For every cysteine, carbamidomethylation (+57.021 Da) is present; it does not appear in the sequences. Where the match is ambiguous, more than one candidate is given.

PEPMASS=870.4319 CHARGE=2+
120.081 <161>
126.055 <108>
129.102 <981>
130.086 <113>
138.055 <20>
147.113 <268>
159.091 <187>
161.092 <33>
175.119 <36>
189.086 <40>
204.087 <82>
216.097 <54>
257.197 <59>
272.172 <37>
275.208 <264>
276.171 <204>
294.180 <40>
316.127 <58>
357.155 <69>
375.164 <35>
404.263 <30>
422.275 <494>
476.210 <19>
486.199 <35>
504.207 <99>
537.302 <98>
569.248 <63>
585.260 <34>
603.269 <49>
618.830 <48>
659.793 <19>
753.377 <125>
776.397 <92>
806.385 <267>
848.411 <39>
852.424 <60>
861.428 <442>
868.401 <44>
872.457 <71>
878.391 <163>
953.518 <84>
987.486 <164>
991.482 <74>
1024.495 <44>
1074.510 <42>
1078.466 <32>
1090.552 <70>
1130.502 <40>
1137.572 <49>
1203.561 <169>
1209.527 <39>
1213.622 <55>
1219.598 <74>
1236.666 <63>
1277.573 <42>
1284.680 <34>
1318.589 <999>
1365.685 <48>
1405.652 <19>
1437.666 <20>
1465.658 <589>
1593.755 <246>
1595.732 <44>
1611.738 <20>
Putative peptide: STWEVIRDSEDFKK (prob. 99%)
Chemical formula: C77H118N20O26
Precursor mass error: -1.9 ppm
Bond coverage: 12 of 13
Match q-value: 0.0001
Observed mass: 1738.849 Da
Order not fixed by the main ion series: S1-T2
Annotated peaks: F immonium 120.081, y1-H2O 129.102, y1-NH3 130.086, y1 147.113, W immonium 159.091, a2 161.092, b2 189.086, y2-H2O 257.197, y2 275.208, FK internal 276.171, WE internal 316.127, b3-H2O 357.155, b3 375.164, y3-H2O 404.263, y3 422.275, a4 476.210, b4-H2O 486.199, b4 504.207, y4 537.302, b5-H2O 585.260, b5 603.269, y10^2 618.830, b11^2 659.793, y6 753.377, y12^2 776.397, precursor-H2O^2 861.428, y7 868.401, b7 872.457, b8 987.486, y8 1024.495, b9 1074.510, y9 1137.572, b10 1203.561, y10 1236.666, b11 1318.589, y11 1365.685, a12 1437.666, b12 1465.658, b13 1593.755

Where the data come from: Protease used: trypsin.